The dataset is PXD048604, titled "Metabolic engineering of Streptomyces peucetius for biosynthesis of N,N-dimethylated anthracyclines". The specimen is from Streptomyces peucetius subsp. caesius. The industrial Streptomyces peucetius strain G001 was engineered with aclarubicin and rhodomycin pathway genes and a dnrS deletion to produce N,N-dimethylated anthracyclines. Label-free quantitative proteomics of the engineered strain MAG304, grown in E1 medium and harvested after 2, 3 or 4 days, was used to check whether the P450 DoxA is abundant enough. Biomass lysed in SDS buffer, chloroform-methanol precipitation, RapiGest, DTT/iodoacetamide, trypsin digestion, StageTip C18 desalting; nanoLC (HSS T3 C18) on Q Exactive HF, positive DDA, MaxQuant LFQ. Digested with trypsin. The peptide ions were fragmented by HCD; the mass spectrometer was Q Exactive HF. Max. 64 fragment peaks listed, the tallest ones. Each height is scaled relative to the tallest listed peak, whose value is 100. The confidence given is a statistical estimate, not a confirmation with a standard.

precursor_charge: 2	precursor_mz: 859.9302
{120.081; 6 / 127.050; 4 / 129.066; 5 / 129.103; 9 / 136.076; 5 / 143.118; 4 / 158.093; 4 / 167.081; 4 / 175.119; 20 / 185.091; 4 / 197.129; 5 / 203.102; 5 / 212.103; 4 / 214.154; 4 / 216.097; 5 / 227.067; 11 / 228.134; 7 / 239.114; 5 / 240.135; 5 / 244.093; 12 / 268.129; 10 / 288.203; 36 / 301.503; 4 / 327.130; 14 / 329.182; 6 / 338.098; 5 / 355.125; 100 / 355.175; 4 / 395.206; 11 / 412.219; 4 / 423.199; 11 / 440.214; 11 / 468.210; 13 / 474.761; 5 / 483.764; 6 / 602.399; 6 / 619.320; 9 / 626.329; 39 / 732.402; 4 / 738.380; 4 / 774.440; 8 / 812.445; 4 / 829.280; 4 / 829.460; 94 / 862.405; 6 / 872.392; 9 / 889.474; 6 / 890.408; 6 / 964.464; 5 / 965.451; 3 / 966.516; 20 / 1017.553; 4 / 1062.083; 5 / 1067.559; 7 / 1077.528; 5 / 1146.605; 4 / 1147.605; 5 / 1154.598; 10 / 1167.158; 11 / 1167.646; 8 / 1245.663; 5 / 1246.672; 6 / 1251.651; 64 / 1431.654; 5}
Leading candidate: (pyro)-QDQLPSTHPIMAEIR (confidence 99%)
Chemical formula: C74H119N21O24S | Calculated mass: 1717.8458 Da | Precursor error: +0.1 ppm | Matched intensity: 74% | Backbone bonds with an ion: 11 of 14 | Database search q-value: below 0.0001 | Protein: Aminopeptidase N (pepN, A0ABY6I568) | Residues: 358-372 | Organism: Streptomyces peucetius | Measured neutral mass: 1717.846 Da | Order not shown by the fragments: Q1-D2, M11-E13
What each peak is: 175.119 y1, 288.203 y2, 619.320 y5, 732.402 y6, 829.460 y7, 966.516 y8, 483.764 y8++, 1067.559 y9, 1154.598 y10, 1251.651 y11, 626.329 y11++, 227.067 b2, 355.125 b3, 468.210 b4, 890.408 b8, 1431.654 b13, 158.093 y1-NH3, 474.761 y8-H2O++, 738.380 y13-NH3++, 338.098 b3-NH3, 872.392 b8-H2O, 327.130 a3, 440.214 a4, 862.405 a8, 167.081 int. PS-H2O, 185.091 int. PS, 216.097 int. DQ-CO, 239.114 int. TH, 244.093 int. DQ, 423.199 int. PSTH